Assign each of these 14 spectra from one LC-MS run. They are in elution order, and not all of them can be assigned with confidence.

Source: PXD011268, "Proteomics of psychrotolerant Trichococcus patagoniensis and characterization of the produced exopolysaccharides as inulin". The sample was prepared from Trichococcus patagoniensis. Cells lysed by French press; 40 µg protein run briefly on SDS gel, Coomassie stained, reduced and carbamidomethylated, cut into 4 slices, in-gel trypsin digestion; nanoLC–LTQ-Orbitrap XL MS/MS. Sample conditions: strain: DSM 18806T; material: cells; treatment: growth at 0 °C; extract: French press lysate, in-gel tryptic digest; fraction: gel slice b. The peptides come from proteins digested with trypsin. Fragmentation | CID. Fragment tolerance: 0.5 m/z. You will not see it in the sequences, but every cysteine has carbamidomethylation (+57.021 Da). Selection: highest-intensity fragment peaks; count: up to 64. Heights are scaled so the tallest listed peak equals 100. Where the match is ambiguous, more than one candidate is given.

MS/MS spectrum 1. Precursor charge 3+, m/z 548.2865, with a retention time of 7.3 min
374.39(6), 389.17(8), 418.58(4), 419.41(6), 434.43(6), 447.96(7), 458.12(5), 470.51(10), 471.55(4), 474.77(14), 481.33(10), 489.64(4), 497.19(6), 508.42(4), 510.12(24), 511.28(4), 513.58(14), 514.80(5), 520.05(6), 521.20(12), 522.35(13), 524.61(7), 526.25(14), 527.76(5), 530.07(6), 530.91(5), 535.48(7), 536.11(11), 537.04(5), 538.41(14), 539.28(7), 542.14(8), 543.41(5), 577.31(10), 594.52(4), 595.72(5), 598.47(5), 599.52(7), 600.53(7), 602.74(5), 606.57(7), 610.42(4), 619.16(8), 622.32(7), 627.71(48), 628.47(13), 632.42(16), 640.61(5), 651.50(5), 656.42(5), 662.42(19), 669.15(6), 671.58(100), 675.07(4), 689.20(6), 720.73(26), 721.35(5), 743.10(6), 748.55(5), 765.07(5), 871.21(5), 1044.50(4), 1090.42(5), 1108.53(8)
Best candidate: no peptide assigned

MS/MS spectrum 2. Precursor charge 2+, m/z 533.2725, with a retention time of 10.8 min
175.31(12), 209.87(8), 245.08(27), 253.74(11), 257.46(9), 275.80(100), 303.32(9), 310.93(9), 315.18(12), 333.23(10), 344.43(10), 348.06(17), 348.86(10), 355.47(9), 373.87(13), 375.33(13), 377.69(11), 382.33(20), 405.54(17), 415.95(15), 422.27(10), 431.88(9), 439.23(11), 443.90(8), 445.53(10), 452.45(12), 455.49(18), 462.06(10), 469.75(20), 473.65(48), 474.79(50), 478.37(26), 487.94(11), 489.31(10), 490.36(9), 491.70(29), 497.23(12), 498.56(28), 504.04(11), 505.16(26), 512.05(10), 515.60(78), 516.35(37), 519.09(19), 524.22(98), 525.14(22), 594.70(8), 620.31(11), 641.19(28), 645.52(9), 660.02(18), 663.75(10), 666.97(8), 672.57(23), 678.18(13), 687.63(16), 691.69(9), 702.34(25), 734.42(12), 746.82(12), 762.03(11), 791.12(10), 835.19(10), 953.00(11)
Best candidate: QFVSGEAATR [15%]; or MLTCARGTR [10%]; or another sequence or form [75%]
Peak identities (top candidate): b2 or y2 275.80, p-H2O^2 524.22, b5 519.09, b4 462.06, b4-H2O 443.90

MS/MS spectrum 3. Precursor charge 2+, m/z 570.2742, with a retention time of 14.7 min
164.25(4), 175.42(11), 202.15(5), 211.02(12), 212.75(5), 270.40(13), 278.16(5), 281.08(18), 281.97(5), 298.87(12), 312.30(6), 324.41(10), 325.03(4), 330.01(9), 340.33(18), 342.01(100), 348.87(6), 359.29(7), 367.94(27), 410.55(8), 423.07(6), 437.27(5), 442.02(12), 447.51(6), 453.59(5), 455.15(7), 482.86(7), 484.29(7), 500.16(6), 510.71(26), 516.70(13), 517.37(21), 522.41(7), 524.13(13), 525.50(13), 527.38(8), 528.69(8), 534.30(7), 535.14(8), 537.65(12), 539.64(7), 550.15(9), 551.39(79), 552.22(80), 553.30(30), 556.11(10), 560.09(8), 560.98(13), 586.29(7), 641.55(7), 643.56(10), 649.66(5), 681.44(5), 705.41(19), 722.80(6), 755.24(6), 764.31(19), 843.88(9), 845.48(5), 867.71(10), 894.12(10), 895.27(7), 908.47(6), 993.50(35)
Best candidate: none found

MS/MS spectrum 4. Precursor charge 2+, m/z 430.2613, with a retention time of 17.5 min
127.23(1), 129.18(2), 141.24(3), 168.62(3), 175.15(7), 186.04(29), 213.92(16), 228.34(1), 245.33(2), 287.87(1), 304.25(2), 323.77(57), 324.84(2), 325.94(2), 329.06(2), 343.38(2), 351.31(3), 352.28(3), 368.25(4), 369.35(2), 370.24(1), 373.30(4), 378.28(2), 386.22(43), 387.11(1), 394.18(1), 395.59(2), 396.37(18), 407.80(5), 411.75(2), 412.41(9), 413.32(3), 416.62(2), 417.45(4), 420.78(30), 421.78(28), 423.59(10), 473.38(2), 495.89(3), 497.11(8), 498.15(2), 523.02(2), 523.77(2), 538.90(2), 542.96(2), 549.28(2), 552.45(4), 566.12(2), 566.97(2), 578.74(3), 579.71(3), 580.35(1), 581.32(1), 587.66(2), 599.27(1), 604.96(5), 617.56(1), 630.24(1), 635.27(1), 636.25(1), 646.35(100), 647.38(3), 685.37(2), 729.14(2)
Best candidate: NVPFKVR [25%]; or another sequence or form [75%]
Peak identities: y5 646.35, y5^2 323.77, p-H2O^2 420.78, a2 186.04, b2 213.92, y1 175.15, y6^2 373.30, y5+i 647.38, y4 549.28

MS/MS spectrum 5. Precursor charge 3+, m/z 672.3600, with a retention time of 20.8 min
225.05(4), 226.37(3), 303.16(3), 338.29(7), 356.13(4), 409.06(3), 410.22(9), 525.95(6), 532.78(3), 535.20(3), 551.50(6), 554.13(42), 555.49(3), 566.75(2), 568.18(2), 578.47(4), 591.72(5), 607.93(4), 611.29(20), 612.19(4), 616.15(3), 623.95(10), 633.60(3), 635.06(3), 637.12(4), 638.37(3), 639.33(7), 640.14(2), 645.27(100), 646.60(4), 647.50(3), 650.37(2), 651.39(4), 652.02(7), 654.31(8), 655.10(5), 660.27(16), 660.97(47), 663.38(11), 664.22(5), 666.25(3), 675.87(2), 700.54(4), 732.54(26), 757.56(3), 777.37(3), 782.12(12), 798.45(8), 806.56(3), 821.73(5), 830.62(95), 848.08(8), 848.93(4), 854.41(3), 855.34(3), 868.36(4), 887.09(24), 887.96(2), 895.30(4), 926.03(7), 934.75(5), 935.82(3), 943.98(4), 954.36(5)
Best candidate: QNLPVLEGTKEM[+15.9949]AREGVK [99%]
Mass error: +3.2 ppm; Matched intensity: 40%; Protein match: Transketolase (C8U37_12017, A0A2T5ID67); Location: 521-538
Peak identities: y15^2 830.62, y15^3 554.13, y13^2 732.54, y16^2 887.09, y11^2 611.29, y14^2 782.12, b17^3 or y17-H2O^3 623.95, b15-H2O^2 848.08, b3 356.13, y7 806.56, y3 303.16, y12^2 675.87

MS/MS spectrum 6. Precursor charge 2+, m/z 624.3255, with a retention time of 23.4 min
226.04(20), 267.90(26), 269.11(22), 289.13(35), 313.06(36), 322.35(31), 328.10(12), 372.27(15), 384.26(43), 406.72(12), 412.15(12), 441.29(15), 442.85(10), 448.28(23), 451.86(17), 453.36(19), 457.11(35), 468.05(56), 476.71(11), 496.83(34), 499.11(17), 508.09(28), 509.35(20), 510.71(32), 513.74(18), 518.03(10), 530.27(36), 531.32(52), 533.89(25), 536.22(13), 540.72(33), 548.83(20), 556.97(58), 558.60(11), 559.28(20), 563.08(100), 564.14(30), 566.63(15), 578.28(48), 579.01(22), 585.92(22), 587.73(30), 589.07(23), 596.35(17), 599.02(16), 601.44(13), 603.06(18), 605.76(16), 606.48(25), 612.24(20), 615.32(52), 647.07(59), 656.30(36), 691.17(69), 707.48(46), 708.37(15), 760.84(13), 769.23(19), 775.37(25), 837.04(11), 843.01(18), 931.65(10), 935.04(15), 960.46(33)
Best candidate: no reliable match

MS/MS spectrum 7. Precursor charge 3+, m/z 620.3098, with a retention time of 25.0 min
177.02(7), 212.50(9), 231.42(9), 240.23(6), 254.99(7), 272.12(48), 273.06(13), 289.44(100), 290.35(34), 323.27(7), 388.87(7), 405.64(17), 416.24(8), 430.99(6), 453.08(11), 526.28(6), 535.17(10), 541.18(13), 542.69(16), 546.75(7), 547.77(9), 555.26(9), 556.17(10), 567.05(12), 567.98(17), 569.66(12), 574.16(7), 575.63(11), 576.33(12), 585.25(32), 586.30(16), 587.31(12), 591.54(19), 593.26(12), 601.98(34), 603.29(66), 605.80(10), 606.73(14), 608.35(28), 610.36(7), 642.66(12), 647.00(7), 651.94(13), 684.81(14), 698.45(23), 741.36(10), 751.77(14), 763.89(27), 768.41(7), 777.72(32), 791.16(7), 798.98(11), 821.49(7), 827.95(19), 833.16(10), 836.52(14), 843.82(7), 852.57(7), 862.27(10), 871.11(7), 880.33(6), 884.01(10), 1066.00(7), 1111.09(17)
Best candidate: not identified

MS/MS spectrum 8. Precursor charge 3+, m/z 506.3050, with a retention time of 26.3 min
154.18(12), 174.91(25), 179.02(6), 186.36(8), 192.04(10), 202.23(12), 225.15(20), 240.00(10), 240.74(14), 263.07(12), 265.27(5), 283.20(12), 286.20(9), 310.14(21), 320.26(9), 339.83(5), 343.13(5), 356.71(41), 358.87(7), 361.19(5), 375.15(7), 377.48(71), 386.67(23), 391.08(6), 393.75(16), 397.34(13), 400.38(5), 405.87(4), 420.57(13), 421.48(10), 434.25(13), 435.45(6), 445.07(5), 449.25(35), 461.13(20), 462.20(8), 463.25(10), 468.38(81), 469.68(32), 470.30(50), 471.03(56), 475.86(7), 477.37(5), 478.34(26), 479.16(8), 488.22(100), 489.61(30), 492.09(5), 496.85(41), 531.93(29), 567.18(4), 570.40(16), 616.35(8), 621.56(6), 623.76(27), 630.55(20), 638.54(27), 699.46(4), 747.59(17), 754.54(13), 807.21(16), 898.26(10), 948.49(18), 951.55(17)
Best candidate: none found

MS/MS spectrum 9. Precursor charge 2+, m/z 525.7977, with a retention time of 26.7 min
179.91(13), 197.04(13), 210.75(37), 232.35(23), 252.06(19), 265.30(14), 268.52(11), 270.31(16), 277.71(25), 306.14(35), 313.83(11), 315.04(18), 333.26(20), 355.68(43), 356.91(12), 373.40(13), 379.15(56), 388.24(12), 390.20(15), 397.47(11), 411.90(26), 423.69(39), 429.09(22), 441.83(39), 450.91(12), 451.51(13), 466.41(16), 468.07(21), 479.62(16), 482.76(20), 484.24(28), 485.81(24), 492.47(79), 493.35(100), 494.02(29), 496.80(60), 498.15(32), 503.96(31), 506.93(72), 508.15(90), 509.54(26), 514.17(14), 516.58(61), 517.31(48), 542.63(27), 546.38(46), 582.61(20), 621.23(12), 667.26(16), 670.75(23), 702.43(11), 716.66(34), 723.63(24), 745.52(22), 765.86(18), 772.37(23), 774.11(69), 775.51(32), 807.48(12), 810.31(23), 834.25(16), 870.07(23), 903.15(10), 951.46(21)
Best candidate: no peptide assigned

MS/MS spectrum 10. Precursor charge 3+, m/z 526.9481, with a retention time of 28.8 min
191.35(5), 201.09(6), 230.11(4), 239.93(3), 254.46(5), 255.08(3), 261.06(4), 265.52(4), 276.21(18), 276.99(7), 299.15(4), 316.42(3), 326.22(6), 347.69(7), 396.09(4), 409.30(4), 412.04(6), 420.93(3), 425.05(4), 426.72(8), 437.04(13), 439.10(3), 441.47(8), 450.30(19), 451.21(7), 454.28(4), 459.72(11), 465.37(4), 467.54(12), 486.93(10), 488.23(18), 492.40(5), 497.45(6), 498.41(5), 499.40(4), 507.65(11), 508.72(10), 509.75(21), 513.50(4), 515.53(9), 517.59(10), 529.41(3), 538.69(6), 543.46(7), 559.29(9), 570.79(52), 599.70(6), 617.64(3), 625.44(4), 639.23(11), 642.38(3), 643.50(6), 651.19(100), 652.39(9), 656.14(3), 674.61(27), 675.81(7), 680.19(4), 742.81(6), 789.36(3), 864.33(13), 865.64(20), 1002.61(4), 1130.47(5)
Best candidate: unidentified

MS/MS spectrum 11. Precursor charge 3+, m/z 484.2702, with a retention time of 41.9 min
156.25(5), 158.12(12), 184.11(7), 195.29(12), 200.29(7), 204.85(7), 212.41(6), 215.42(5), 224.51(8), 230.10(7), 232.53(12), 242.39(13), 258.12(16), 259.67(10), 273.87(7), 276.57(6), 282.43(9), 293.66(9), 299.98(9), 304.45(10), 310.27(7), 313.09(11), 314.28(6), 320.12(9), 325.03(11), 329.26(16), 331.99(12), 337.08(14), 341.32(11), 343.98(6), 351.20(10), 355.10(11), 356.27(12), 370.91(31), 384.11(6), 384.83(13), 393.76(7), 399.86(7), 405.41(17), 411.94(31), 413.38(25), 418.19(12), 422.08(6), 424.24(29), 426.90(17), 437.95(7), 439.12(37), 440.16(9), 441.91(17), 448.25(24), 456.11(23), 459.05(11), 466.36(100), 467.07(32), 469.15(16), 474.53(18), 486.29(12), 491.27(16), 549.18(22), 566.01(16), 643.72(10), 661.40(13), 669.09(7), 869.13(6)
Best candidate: no confident match

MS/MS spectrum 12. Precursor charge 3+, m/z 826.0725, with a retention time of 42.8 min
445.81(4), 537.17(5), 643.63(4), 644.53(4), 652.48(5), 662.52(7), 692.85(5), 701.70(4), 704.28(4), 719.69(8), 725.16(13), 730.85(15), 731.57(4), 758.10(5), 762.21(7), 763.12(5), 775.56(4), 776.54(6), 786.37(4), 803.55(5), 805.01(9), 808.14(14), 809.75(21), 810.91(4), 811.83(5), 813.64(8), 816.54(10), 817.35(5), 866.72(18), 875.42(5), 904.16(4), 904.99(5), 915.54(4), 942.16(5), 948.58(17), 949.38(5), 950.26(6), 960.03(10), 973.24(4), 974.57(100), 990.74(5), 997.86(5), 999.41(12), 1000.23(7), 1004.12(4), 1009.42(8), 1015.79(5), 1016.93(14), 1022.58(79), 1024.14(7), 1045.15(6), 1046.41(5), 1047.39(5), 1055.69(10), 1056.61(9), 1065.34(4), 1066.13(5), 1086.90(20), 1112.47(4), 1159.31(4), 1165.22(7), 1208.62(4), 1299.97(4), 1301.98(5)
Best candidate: FRELPETFVYTDGMNVMEVAK [85%]; or another sequence or form [15%]
Mass error: +5.8 ppm; Matched intensity: 17%; Protein match: Translation initiation factor IF-2 (infB, A0A2T5IKA0); Location: 231-251
Peak identities: y18^2 1022.58, y19^2 1086.90, y20^2 1165.22

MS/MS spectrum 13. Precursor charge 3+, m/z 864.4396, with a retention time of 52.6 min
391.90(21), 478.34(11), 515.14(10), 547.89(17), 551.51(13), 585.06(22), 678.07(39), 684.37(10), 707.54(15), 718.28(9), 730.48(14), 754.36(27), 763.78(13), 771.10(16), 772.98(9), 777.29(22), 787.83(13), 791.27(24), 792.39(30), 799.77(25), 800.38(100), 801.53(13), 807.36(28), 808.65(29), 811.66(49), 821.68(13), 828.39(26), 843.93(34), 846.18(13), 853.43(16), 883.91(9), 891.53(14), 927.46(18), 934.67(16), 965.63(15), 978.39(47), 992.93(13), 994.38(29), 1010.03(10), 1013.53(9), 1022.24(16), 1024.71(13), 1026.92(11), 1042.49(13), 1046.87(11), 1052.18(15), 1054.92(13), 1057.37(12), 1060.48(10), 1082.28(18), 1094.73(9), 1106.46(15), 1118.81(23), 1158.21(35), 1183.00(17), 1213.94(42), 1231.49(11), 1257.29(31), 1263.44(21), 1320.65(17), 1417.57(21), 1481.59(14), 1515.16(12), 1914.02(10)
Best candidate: not identified

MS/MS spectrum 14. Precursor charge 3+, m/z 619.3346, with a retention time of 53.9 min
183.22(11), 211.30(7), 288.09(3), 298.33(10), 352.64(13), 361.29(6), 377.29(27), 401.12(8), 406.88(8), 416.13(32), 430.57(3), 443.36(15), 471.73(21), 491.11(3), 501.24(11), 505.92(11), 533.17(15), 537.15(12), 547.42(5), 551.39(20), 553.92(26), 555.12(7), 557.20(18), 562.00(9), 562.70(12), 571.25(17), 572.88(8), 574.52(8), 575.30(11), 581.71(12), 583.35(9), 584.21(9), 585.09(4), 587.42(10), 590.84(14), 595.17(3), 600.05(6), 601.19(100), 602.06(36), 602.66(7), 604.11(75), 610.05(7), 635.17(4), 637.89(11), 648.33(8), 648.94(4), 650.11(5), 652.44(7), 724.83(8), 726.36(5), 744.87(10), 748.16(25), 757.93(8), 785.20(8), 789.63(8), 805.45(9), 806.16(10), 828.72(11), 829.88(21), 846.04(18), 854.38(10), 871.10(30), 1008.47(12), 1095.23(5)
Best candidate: unassigned